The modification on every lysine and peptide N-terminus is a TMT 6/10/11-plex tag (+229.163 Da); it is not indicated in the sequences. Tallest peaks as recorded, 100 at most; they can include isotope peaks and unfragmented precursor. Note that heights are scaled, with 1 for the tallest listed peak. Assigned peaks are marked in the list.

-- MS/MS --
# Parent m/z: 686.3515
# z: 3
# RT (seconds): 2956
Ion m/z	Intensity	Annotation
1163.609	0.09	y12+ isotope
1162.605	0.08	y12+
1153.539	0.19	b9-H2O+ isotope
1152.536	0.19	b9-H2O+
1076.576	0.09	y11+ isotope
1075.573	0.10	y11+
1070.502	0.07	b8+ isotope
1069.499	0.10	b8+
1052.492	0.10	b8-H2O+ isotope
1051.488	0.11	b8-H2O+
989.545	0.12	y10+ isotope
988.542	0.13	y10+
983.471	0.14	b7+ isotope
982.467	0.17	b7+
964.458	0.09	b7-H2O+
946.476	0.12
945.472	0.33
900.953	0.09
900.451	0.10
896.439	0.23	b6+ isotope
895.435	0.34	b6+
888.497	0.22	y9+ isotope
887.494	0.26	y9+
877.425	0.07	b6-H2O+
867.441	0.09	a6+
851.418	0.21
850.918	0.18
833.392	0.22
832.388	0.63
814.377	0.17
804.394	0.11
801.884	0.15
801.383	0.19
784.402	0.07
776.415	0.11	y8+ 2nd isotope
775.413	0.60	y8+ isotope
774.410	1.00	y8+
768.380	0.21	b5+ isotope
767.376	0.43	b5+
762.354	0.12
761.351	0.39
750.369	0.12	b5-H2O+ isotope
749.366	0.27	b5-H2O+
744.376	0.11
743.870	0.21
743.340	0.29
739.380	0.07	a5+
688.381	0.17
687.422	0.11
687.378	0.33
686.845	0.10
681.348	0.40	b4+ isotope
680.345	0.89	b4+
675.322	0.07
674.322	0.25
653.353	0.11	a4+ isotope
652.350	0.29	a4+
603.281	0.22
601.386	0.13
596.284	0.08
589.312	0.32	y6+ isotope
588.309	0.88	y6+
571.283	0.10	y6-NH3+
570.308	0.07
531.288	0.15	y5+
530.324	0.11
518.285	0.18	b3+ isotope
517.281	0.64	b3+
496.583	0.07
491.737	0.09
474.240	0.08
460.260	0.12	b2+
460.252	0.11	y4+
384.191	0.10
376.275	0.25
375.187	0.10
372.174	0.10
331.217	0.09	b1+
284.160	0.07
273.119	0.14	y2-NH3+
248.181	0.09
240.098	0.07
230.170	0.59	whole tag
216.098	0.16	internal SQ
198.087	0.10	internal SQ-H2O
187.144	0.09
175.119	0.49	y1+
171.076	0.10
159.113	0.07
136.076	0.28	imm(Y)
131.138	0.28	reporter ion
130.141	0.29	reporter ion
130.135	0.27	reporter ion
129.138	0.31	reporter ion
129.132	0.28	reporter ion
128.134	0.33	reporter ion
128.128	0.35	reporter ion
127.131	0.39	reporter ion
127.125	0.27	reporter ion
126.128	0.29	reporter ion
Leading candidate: TEGYSQSSTISVGAGLDR [99%]
Matched intensity: 69%; Cleavages seen: 14 of 17; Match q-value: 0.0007; Protein: Embryonic polarity protein dorsal (dl, P15330); Position in protein: 880-897; Protein's organism: Drosophila melanogaster; Neutral mass: 2056.033 Da

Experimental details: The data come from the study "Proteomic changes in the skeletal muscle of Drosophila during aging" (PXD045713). Biological source: Drosophila melanogaster. The sample: run type: fraction series; strain: w1118; material: thorax (skeletal muscle), male; mixed conditions: age 1 week and 8 weeks; fraction: 7. The digesting enzyme was trypsin. These are HCD spectra acquired on Orbitrap Fusion.